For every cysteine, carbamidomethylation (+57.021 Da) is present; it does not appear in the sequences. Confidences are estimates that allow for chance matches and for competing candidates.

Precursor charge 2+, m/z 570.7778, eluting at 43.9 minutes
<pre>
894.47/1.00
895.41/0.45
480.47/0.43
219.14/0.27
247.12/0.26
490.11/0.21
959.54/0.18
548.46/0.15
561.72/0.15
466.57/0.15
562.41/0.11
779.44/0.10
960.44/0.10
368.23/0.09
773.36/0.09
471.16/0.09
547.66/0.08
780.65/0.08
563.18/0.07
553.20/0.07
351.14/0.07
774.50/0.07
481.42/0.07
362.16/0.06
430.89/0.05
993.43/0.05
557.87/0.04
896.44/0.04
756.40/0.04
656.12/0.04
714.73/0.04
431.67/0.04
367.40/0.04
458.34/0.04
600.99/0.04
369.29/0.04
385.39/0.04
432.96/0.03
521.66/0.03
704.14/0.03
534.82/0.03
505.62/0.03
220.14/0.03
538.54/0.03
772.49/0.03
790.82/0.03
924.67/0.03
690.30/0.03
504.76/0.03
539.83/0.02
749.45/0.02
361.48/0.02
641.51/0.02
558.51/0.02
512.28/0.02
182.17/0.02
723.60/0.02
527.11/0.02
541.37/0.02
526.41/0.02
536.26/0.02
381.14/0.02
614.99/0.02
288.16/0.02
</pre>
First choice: FVDGRPTWY
Match confidence: high
Modifications: none
Chemical formula: C55H73N13O14
Calculated mass: 1139.5400 Da
Backbone bonds with an ion: 5 of 8
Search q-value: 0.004
Source protein: Exported protein, putative (ACA1_207480, L8H0M4)
Protein positions: 89-97
Species: Acanthamoeba castellanii
Measured neutral mass: 1139.541 Da
Order not fixed by the main ion series: G4-T7
Annotated peaks: y7 894.47, y7 isotope 895.41, b8++ 480.47, a2 219.14, b2 247.12, b8 959.54, precursor-H2O++ 561.72, y6 779.44, b8 isotope 960.44, y2 368.23, b7 773.36, b3 362.16, y8 993.43, b7-NH3 756.40, y1 182.17

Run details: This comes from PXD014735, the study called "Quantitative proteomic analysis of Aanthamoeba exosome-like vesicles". Organism(s): Acanthamoeba castellanii. Experimental condition: strain: ATCC 30010; material: extracellular vesicles from culture supernatant; medium: PYG medium (proteose peptone yeast extract glucose); extract: exosome-like vesicle protein, trypsin digest, desalted. Enzyme: trypsin. Spectra were acquired by CID fragmentation; the instrument was LTQ Orbitrap. Expect fragment mass errors of up to 0.5 m/z.